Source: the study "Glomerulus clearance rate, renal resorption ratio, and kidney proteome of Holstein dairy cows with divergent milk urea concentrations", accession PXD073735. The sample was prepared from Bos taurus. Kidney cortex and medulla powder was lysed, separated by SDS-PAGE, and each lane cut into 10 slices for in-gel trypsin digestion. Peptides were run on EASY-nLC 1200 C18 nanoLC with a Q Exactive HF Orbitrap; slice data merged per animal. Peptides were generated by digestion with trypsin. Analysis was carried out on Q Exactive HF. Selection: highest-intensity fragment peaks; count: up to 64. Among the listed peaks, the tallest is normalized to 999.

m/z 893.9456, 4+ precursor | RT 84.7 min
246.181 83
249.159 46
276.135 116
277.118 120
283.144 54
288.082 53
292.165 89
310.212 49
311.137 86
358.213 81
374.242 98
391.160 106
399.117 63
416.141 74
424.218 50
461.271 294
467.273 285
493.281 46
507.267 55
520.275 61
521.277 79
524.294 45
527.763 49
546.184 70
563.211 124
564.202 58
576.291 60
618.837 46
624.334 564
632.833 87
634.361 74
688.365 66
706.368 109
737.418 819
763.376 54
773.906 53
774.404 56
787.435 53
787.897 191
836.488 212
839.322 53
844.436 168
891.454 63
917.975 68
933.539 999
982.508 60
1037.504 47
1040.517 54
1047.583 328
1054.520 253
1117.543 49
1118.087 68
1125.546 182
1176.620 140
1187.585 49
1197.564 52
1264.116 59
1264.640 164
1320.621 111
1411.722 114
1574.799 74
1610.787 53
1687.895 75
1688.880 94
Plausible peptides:
1. YKLDKENYPIFYLFQDGDFENPVLYSGAVK	0.99
Cleavages seen: 20 of 29 | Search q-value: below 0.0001 | Protein: Endoplasmic reticulum resident protein 29 (ERP29, P81623) | Position in protein: 105-134
Peak assignments: 246.181 is y_2, 374.242 is y_4, 461.271 is y_5, 624.334 is y_6, 737.418 is y_7, 836.488 is y_8, 933.539 is y_9, 467.273 is y_9^2, 1047.583 is y_10, 524.294 is y_10^2, 1176.620 is y_11, 292.165 is b_2, 520.275 is b_4, 891.454 is b_7, 1054.520 is b_8, 527.763 is b_8^2, 576.291 is b_9^2, 632.833 is b_10^2, 1411.722 is b_11, 706.368 is b_11^2, 1574.799 is b_12, 787.897 is b_12^2, 844.436 is b_13^2, 917.975 is b_14^2, 1125.546 is b_18^2, 1320.621 is b_21^2, 276.135 is FQ internal, 277.118 is FE internal, 283.144 is FY-CO internal, 288.082 is DGD internal, 310.212 is PVL internal, 311.137 is FY internal, 358.213 is PIF internal, 391.160 is FQD internal, 416.141 is QDGD internal, 521.277 is YPIF internal, 634.361 is PIFYL internal